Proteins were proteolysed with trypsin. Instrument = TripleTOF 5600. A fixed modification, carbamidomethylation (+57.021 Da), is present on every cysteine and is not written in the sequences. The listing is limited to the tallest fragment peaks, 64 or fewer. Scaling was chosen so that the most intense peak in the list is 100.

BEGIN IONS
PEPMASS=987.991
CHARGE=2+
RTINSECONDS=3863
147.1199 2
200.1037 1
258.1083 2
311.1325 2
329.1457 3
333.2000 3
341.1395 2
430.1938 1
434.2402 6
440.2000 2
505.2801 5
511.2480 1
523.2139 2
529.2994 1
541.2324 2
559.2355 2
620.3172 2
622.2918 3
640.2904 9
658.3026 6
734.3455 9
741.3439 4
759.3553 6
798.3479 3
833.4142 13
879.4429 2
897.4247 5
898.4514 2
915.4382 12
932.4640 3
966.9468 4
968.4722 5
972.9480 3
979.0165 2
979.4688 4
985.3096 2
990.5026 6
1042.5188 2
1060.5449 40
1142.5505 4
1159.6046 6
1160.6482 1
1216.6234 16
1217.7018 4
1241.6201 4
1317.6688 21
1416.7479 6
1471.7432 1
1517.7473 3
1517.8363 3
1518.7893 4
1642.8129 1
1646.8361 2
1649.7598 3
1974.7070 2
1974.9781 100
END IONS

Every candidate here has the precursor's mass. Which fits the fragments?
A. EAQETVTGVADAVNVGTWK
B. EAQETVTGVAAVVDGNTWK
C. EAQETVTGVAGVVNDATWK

(C)

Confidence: 98%
Annotation: 1974.9781 is precursor, 1060.5449 is y(10), 1317.6688 is y(13), 1216.6234 is y(12), 833.4142 is y(7), 915.4382 is b(9), 734.3455 is y(6), 640.2904 is b(6)-H2O, 1159.6046 is y(11), 434.2402 is y(3), 1416.7479 is y(14), 759.3553 is b(7), 658.3026 is b(6), 897.4247 is b(9)-H2O, 968.4722 is b(10)-H2O, 505.2801 is y(4), 1142.5505 is b(12), 1241.6201 is b(13), 741.3439 is b(7)-H2O, 979.4688 is precursor-NH3^2, 329.1457 is b(3), 798.3479 is b(8)-H2O, 311.1325 is b(3)-H2O, 541.2324 is b(5)-H2O, 559.2355 is b(5), 879.4429 is y(17)-NH3^2, 1646.8361 is y(16), 1042.5188 is y(10)-H2O, 258.1083 is int(QE), 430.1938 is int(AQET), 200.1037 is int(AQ), 1642.8129 is b(17)